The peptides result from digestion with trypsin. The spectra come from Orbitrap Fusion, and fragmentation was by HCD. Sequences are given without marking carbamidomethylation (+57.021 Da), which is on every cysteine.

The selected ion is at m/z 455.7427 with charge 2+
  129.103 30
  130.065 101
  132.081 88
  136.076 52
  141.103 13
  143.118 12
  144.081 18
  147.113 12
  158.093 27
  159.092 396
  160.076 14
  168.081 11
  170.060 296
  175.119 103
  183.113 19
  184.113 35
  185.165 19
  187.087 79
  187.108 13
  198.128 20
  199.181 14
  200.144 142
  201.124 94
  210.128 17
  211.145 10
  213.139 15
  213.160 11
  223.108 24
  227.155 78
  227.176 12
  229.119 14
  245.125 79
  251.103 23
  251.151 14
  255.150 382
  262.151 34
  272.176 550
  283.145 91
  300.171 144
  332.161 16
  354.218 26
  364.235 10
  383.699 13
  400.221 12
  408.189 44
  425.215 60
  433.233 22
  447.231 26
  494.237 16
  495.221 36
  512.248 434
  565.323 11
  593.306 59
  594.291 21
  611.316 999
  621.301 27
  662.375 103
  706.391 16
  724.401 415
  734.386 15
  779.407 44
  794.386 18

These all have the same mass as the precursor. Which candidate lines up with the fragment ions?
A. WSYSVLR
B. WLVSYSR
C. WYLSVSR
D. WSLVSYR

B

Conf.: 99%
Explained peaks:
  611.316 y5
  272.176 a2
  512.248 y4
  724.401 y6
  159.092 immonium W
  300.171 b2
  175.119 y1
  245.125 y2-NH3
  425.215 y3
  593.306 y5-H2O
  136.076 immonium Y
  408.189 y3-NH3
  495.221 y4-NH3
  262.151 y2
  158.093 y1-NH3
  447.231 prec-NH3²⁺
  223.108 SY-CO internal
  251.103 SY internal
  594.291 y5-NH3
  185.165 LV-CO internal
  706.391 y6-H2O
  494.237 y4-H2O
  187.108 VS internal
  213.160 LV internal